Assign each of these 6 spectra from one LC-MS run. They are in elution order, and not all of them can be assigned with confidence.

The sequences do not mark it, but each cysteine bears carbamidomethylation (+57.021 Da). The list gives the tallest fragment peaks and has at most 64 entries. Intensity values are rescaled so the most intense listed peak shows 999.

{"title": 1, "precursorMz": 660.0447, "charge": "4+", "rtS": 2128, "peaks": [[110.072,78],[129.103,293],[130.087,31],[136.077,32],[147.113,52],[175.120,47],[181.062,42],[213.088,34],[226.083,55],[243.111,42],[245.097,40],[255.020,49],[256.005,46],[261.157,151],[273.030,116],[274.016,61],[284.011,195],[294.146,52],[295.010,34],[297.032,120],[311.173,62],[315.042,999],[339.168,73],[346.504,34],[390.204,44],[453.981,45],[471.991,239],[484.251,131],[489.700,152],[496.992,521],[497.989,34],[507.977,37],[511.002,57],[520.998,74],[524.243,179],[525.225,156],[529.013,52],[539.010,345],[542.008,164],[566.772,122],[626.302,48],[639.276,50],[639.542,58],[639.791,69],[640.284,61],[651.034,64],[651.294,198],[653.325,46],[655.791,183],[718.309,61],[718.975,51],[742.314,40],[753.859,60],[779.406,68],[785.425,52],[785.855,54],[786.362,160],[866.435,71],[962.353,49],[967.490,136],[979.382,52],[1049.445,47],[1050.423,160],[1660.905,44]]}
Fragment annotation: {"y1": 147.113, "y2": 261.157, "y3": 390.204, "y6": 779.406, "y7": 866.435, "y8": 967.490, "y8(2+)": 484.251, "y13(2+)": 785.855, "y13(3+)": 524.243, "y19(3+)": 718.309, "b2": 243.111, "y1-18": 129.103, "y1-17": 130.087, "y13-64(2+)": 753.859, "b2-17": 226.083, "b3-17": 339.168, "b5-17": 525.225, "b6-18": 639.276, "b9-17": 979.382, "b9-18(2+)": 489.700, "b10-18": 1049.445, "b10-17": 1050.423, "parent-17(4+)": 655.791, "imm H": 110.072}
Assignment: QNLEGDHSDAPM[Oxidation]ETETSFKNENK
Match confidence: fairly confident, 90%
Formula: C107H165N31O45S; Protein's organism: Homo sapiens; Observed mass: 2636.150 Da

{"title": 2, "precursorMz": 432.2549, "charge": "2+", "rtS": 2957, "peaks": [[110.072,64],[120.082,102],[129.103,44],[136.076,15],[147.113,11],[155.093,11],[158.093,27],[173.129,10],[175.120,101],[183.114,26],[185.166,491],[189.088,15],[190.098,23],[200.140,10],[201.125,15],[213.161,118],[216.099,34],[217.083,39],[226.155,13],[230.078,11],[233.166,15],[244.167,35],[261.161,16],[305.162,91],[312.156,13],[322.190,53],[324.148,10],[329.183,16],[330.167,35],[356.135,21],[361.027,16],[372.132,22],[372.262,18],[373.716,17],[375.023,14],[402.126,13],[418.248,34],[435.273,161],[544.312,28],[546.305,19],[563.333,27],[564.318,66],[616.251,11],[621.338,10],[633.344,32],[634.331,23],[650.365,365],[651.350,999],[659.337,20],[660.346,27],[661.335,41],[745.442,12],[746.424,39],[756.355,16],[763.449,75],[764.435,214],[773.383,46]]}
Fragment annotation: {"y1": 175.120, "y2": 322.190, "y3": 435.273, "y4": 564.318, "y5": 651.350, "y6": 764.435, "b2": 213.161, "y1-17": 158.093, "y2-17": 305.162, "y3-17": 418.248, "y4-18": 546.305, "y5-18": 633.344, "y6-18": 746.424, "y6-18(2+)": 373.716, "a2": 185.166, "LS-28 internal": 173.129, "LS-18 internal": 183.114, "SQ[Deamidated]-28 internal": 189.088, "LS internal": 201.125, "SQ[Deamidated] internal": 217.083, "IF-28 internal": 233.166, "IF internal": 261.161, "LSQ[Deamidated]-18 internal": 312.156, "LSQ[Deamidated] internal": 330.167, "imm F": 120.082}
Assignment: VLSQ[Deamidated]IFR
Match confidence: confident, 99%
Formula: C40H66N10O11; Protein's organism: Homo sapiens; Observed mass: 862.495 Da

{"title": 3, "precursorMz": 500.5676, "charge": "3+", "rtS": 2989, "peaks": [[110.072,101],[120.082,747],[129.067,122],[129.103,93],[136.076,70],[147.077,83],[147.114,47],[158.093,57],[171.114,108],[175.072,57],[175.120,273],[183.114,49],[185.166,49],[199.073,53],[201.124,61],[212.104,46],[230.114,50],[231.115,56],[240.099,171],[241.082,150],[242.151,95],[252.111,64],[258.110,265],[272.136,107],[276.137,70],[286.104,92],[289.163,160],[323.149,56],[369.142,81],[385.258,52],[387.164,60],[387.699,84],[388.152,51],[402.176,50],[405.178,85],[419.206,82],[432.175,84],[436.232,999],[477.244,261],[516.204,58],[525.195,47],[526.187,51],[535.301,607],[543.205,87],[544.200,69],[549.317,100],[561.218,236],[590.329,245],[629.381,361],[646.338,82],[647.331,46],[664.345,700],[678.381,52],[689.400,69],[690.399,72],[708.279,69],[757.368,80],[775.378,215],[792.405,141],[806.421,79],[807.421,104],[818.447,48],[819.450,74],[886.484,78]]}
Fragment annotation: {"y1": 175.120, "y2": 289.163, "y3": 436.232, "y4": 535.301, "y5": 664.345, "y6": 792.405, "b2": 175.072, "b4": 432.175, "b5": 561.218, "y1-17": 158.093, "y2-17": 272.136, "y3-17": 419.206, "y5-18": 646.338, "y6-17": 775.378, "y6-18(2+)": 387.699, "b3-18": 286.104, "b5-18": 543.205, "a2": 147.077, "Q[Deamidated]Q-28 internal": 230.114, "Q[Deamidated]Q internal": 258.110, "FQ internal": 276.137, "QEF internal": 405.178, "imm F": 120.082}
Assignment: SSQ[Deamidated]QEFQEVFNR
Match confidence: leaning, 80%
Also possible: SSQQ[Deamidated]EFQEVFNR - doubtful, 20%
Protein's organism: Homo sapiens; Observed mass: 1498.681 Da

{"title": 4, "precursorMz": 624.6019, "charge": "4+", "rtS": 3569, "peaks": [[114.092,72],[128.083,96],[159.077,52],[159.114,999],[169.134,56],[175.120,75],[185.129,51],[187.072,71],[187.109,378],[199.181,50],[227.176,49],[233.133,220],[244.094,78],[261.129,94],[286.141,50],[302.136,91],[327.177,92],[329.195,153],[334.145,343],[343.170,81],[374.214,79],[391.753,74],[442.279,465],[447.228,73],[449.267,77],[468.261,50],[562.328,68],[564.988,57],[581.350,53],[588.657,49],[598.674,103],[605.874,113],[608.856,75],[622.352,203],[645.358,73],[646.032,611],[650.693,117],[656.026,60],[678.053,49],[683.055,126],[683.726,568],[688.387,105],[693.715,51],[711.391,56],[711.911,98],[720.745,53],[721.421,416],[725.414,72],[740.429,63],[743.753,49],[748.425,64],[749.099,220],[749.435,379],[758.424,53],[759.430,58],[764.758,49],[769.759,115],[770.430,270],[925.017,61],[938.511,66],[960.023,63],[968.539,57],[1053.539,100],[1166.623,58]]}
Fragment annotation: {"y1": 175.120, "y3": 329.195, "y7(2+)": 391.753, "y8(2+)": 442.279, "y11(2+)": 605.874, "y13(2+)": 711.911, "y15(3+)": 564.988, "y16(3+)": 598.674, "y17(3+)": 622.352, "y18(2+)": 968.539, "y18(3+)": 646.032, "y19(3+)": 683.726, "y20(3+)": 721.421, "y21(3+)": 770.430, "b2": 187.109, "b3": 334.145, "b4": 447.228, "y5-17": 581.350, "y18-17(2+)": 960.023, "a2": 159.114, "IA internal": 185.129, "II-28 internal": 199.181, "II internal": 227.176, "M[Oxidation]I-28 internal": 233.133, "M[Oxidation]I internal": 261.129, "M[Oxidation]II internal": 374.214, "RPDV internal": 468.261}
Assignment: SVM[Oxidation]IIAATNRPDVLDTALLRPGR
Match confidence: confident, 99%
Formula: C107H187N33O33S; Protein's organism: Homo sapiens; Observed mass: 2494.378 Da

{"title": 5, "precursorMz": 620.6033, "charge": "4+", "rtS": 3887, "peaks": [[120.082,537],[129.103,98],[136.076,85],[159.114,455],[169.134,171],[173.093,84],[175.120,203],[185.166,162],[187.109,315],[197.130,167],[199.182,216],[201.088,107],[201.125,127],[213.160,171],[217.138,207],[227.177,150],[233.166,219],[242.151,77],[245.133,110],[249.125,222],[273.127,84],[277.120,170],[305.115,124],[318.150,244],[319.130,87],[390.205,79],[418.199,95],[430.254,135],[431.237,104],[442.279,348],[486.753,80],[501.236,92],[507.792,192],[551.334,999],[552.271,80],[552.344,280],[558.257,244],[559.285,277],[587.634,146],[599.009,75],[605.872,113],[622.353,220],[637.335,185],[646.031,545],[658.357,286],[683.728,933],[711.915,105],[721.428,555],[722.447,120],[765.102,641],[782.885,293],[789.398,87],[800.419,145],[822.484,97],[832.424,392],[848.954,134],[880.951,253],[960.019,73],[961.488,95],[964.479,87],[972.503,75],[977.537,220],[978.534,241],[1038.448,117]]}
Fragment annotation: {"y1": 175.120, "y8(2+)": 442.279, "y11(2+)": 605.872, "y13(2+)": 711.915, "y17(3+)": 622.353, "y18(3+)": 646.031, "y19(3+)": 683.728, "y20(3+)": 721.428, "y21(3+)": 765.102, "b2": 187.109, "b3": 318.150, "b4": 431.237, "a2": 159.114}
Assignment: SVMIIAATNRPDVLDTALLRPGR
Match confidence: fairly confident, 90%
Formula: C107H187N33O32S; Protein's organism: Homo sapiens; Observed mass: 2478.384 Da

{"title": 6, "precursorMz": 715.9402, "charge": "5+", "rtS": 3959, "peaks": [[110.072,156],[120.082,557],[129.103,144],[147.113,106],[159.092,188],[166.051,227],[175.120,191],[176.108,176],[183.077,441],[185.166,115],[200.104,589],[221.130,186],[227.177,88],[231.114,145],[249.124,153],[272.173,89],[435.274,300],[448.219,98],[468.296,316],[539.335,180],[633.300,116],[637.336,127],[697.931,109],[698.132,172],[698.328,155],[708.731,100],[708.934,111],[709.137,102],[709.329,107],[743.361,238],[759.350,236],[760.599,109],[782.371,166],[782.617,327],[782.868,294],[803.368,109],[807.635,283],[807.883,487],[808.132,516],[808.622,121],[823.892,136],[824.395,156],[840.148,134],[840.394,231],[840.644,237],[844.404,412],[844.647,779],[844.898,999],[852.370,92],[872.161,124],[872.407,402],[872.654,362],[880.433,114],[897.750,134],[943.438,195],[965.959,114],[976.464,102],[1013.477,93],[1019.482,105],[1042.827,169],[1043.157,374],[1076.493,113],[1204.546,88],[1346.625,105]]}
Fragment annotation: {"y1": 175.120, "b2": 200.104, "b4": 448.219, "b2-17": 183.077, "imm H": 110.072, "imm F": 120.082, "imm W": 159.092}
Assignment: AQFTAQVHHFM[Oxidation]ELCWDKCVEKPGNRLDSR
Match confidence: tentative, 60%
Also possible: none of these - tentative, 40%
Observed mass: 3574.665 Da

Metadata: Derived from Homo sapiens. Enzyme used for proteolysis: trypsin. MS2 fragmentation method: HCD.